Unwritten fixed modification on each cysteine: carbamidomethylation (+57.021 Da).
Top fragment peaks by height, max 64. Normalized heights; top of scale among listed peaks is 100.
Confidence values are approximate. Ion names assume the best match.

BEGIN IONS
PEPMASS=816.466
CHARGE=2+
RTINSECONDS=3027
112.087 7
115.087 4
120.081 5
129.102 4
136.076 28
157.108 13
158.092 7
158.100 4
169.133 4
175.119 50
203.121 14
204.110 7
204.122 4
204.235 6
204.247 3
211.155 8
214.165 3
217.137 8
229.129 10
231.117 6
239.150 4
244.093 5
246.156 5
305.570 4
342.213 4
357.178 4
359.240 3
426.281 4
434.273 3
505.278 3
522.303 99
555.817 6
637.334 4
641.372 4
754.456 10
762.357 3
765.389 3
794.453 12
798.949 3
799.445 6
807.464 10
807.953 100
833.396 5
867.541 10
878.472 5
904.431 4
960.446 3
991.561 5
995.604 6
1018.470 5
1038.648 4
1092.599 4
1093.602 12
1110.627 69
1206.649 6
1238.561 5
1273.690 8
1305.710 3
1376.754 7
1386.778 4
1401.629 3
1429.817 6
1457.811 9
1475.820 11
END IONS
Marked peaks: [(807.953, "parent-NH3(2+)"), (522.303, "y4"), (1110.627, "b10"), (175.119, "y1"), (136.076, "immonium Y"), (157.108, "y1-H2O"), (1093.602, "b10-NH3"), (1475.820, "y13"), (229.129, "y2-NH3"), (867.541, "b8"), (807.464, "parent-H2O(2+)"), (754.456, "b7"), (1457.811, "b13"), (1273.690, "b11"), (158.092, "y1-NH3"), (112.087, "immonium R-NH3"), (1376.754, "y12"), (1429.817, "a13"), (1206.649, "y10"), (555.817, "b10(2+)"), (995.604, "b9"), (244.093, "int. QD"), (878.472, "y7"), (246.156, "y2"), (991.561, "y8"), (641.372, "b6"), (342.213, "y3-NH3"), (239.150, "b2-NH3"), (637.334, "y5"), (1386.778, "b12"), (1092.599, "y9"), (426.281, "b4"), (357.178, "int. LQD"), (505.278, "y4-NH3"), (434.273, "b8(2+)"), (1305.710, "y11"), (359.240, "y3"), (765.389, "y6")]
Sequence: RVAVNTLLQDYLAR, high
Intensity explained: 80%
From protein: Cartilage intermediate layer protein 2 (Cilp2, D3Z7H8)
Residues the ladder does not order: none

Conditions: The sample under study is from Mus musculus. Experimental condition: treatment: pulsed SILAC heavy lysine diet. Protease for the digest: trypsin. Fragmentation = HCD.